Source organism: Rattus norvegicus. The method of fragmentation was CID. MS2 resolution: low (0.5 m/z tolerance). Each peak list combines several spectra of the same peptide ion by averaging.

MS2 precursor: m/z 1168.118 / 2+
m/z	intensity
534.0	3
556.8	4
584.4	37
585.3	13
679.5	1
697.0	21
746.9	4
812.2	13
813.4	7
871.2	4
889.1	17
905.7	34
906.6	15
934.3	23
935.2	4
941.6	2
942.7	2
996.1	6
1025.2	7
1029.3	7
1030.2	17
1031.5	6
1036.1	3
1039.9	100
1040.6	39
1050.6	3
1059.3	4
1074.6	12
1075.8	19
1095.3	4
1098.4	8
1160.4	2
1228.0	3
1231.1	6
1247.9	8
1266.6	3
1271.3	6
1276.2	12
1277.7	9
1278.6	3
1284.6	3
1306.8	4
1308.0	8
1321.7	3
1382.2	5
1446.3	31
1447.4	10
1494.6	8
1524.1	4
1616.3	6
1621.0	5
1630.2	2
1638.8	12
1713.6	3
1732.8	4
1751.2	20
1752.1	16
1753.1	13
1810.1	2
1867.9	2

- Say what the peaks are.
  584.4 is y5; 585.3 is y5 M+1; 697.0 is y6; 812.2 is y7; 871.2 is b10-18; 889.1 is b10; 905.7 is y17(2+); 934.3 is y18(2+); 1039.9 is y20(2+); 1059.3 is b12; 1160.4 is b13; 1276.2 is y11; 1446.3 is y13; 1447.4 is y13 M+1; 1638.8 is b17; 1713.6 is y16

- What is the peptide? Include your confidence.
  DAAPLGPPGIGLTFSEDIPALQR
ID confidence: 99%